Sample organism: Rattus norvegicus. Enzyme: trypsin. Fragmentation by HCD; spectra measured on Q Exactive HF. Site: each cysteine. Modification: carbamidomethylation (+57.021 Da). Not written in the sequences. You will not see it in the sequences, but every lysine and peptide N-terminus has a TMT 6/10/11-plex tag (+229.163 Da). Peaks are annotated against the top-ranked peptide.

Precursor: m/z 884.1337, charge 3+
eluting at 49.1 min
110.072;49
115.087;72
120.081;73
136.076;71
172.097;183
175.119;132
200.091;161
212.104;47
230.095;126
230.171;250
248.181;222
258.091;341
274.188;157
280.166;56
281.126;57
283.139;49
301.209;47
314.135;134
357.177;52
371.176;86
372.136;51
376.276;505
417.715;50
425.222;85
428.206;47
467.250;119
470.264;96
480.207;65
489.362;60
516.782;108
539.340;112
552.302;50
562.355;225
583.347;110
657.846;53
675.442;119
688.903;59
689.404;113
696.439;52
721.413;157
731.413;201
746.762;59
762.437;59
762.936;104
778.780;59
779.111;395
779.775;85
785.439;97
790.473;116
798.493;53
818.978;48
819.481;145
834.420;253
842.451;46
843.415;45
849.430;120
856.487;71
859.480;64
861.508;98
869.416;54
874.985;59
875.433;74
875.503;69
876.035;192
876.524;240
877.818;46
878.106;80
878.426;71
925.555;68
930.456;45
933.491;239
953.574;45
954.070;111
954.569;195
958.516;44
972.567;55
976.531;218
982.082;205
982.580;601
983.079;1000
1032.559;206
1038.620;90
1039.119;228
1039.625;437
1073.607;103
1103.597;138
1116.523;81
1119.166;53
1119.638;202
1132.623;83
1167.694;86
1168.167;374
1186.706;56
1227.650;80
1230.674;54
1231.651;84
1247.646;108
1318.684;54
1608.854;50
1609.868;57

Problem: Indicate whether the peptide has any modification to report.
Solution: None.

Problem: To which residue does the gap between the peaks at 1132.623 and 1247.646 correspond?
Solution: The residue mass of aspartate (D) is 115.027, which matches the gap of 115.023.

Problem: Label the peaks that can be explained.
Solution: 376.276 -> y1, 562.355 -> y2, 675.442 -> y3, 790.473 -> y4, 861.508 -> y5, 976.531 -> y6, 1132.623 -> y8, 1247.646 -> y9, 1318.684 -> y10, 301.209 -> b1, 834.420 -> b6, 933.491 -> b7, 1032.559 -> b8, 1103.597 -> b9, 1231.651 -> b10, 958.516 -> y6-18, 136.076 -> Y immonium, 230.171 -> intact tag

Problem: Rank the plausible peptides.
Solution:
* APTGYDVVAQTADGVDADLWK, 99%

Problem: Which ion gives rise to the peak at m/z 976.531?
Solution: Ion: y6. m/z: 976.531. Corresponds to the last 6 residues (DADLWK), charge 1+.

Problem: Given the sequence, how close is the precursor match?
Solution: Using the theoretical m/z of 884.1303, one obtains an error of +3.8 ppm.